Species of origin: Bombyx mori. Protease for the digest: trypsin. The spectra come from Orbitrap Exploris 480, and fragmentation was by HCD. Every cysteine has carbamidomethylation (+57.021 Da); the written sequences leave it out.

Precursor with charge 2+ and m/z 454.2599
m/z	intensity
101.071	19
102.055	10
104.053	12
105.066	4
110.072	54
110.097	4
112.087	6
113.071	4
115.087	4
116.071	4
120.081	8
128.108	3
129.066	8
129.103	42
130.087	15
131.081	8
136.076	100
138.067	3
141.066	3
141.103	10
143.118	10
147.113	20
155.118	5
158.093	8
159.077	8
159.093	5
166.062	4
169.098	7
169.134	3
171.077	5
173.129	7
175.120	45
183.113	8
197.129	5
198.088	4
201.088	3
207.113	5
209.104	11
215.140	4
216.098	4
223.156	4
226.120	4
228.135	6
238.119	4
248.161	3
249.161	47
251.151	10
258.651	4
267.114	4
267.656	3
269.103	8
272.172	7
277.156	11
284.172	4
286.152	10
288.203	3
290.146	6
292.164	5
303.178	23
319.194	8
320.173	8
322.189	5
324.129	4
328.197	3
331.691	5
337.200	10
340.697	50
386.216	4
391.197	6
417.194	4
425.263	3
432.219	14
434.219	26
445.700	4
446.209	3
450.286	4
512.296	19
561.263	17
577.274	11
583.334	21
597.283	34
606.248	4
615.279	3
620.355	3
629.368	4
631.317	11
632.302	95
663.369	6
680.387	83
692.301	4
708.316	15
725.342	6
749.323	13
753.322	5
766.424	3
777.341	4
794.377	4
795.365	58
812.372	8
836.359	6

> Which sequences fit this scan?
GAVPASHLR
Confidence in the match: confident, 99%
Runners-up: -

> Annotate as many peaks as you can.
y1 (175.120), y2 (288.203), y3 (425.263), y4 (512.296), y5 (583.334), y6 (680.387), y6²⁺ (340.697), b2 (129.066), b3 (228.135), y1-NH3 (158.093), y6-H2O²⁺ (331.691), a2 (101.071), imm(H) (110.072), imm(R-NH3) (112.087)
Likely also present: KAHLTSQYMQR, charge 3, m/z 454.90; its peaks: y2 (303.178), b3 (337.200), y3 (434.219), b4 (450.286), y4 (597.283), y5 (725.342), b7 (766.424), y6 (812.372)